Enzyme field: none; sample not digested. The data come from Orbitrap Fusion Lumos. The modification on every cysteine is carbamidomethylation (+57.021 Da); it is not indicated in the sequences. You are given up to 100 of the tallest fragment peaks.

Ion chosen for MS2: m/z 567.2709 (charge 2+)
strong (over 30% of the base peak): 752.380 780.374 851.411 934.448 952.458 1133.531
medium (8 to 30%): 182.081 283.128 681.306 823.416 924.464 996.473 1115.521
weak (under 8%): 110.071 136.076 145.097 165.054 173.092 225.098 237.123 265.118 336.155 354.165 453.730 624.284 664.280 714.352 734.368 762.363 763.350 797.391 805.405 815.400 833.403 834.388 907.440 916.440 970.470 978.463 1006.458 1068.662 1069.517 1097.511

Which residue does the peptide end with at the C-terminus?
Tyrosine (Y)

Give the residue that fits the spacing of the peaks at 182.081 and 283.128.
A difference of 101.047 is observed; it matches threonine (T), residue mass 101.048.

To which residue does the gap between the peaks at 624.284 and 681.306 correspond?
The spacing comes out at 57.022. That corresponds to glycine (G), residue mass 57.021.

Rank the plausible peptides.
HSRNEGVATY
How sure: 0.99
Close rivals: n/a

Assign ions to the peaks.
| m/z | ion |
|---|---|
| 182.081 | y(1) |
| 283.128 | y(2) |
| 354.165 | y(3) |
| 996.473 | y(9) |
| 225.098 | b(2) |
| 624.284 | b(5) |
| 681.306 | b(6) |
| 780.374 | b(7) |
| 851.411 | b(8) |
| 952.458 | b(9) |
| 265.118 | y(2)-H2O |
| 336.155 | y(3)-H2O |
| 978.463 | y(9)-H2O |
| 664.280 | b(6)-NH3 |
| 762.363 | b(7)-H2O |
| 763.350 | b(7)-NH3 |
| 833.403 | b(8)-H2O |
| 834.388 | b(8)-NH3 |
| 934.448 | b(9)-H2O |
| 752.380 | a(7) |
| 823.416 | a(8) |
| 924.464 | a(9) |
| 1133.531 | precursor |
| 145.097 | AT-CO internal |
| 173.092 | AT internal |
| 110.071 | imm(H) |
| 136.076 | imm(Y) |

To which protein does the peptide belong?
Catenin beta-1 (CTNNB1, P35222, Homo sapiens), residues 645 to 654.

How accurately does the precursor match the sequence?
Theoretical m/z = 567.2703, thus error = +1.0 ppm.

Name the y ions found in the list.
y1, y2, y3 and y9.

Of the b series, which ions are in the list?
b2, b5, b6, b7, b8 and b9.